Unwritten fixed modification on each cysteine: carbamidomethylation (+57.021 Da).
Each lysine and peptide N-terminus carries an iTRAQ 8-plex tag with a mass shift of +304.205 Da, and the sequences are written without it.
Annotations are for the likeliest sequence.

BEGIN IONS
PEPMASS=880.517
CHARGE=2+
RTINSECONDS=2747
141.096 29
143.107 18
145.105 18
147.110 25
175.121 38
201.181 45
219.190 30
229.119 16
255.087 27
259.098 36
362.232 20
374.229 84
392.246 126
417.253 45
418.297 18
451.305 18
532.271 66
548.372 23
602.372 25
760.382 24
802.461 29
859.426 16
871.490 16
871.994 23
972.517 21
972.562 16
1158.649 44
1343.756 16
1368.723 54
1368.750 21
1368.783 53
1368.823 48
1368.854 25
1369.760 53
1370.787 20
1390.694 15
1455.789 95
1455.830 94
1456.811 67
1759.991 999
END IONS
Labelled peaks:
175.121	y_1
392.246	b_1
417.253	y_3
532.271	y_4
602.372	b_3
760.382	y_6
871.490	p-H2O²⁺
871.994	p-NH3²⁺
972.517	y_8
1158.649	y_10
1343.756	b_10
1368.783	y_12
ID: SPLSVIVLDDIER (secure)
Formula: C71[13C]7H134N19[15N]O25 | Monoisotopic mass: 1759.0034 Da | Explained intensity: 20% | Cleavages seen: 7 of 12 | Measured neutral mass: 1759.019 Da

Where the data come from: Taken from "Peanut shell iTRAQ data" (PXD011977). Sample origin: Arachis hypogaea. Experimental condition: run type: fraction series; material: shell; extract: high-pH reversed-phase peptide fraction; itraq channels: mixed treatment conditions. Peptides were generated by digestion with trypsin. Spectrometer: TripleTOF 5600.